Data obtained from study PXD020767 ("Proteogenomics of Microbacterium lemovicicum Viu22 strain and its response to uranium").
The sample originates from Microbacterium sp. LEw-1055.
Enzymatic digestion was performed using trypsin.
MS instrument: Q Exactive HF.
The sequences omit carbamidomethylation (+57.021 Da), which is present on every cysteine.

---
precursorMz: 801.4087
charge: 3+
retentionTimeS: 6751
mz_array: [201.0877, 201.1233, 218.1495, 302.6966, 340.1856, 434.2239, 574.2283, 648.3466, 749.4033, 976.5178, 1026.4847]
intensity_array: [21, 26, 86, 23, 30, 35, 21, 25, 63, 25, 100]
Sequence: LPELWGGSADLAESNLTTITDAK (90%)
Modified residues: none
Formula: C105H168N26O38
Calculated mass: 2401.2013 Da
Mass error: +1.2 ppm
Matched intensity: 90%
Backbone bonds with an ion: 7 of 22
Order not shown by the fragments: L1-E3, L4-D10, L11-S14, N15-L16, T18-I19, T20-D21, A22-K23
Peaks accounted for: 201.0877 is internal AE; 201.1233 is y2-NH3; 218.1495 is y2; 340.1856 is b3; 434.2239 is y4; 648.3466 is y6; 749.4033 is y7; 976.5178 is y9; 1026.4847 is b10